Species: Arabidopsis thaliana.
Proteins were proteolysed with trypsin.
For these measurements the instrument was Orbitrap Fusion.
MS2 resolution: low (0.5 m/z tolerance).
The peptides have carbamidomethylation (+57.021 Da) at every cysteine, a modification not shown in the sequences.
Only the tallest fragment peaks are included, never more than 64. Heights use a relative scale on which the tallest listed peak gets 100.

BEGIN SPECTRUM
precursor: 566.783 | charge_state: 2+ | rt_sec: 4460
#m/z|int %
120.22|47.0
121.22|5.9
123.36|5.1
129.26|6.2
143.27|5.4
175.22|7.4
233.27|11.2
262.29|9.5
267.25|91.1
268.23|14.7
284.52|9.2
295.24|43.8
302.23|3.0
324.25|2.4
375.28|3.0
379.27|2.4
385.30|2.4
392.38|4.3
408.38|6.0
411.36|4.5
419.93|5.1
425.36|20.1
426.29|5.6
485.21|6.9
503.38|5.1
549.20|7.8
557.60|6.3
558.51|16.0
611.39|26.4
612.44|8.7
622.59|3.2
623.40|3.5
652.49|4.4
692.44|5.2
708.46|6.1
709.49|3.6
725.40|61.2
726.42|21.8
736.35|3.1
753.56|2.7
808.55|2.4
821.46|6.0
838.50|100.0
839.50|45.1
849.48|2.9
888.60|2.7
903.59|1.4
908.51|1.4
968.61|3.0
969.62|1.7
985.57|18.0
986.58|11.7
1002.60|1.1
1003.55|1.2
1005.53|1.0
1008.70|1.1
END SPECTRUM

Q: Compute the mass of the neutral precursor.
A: Subtract 1.00728 from the m/z and multiply the result by 2: 1131.551 Da.

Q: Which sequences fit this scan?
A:
* FFLNWYSR - 99%

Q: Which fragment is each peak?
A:
| m/z | ion |
|---|---|
| 175.22 | y1 |
| 262.29 | y2 |
| 267.25 | a2 |
| 295.24 | b2 |
| 408.38 | b3 |
| 419.93 | y6^2 |
| 425.36 | y3 |
| 426.29 | y3 isotope |
| 611.39 | y4 |
| 612.44 | y4 isotope |
| 708.46 | b5 |
| 709.49 | b5 isotope |
| 725.40 | y5 |
| 726.42 | y5 isotope |
| 821.46 | y6-17 |
| 838.50 | y6 |
| 839.50 | y6 isotope |
| 968.61 | y7-17 |
| 969.62 | y7-17 isotope |
| 985.57 | y7 |
| 986.58 | y7 isotope |

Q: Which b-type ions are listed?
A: b2, b3 and b5.

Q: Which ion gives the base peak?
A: Identity of m/z 838.50: y6 - the last 6 residues (LNWYSR), charge 1+.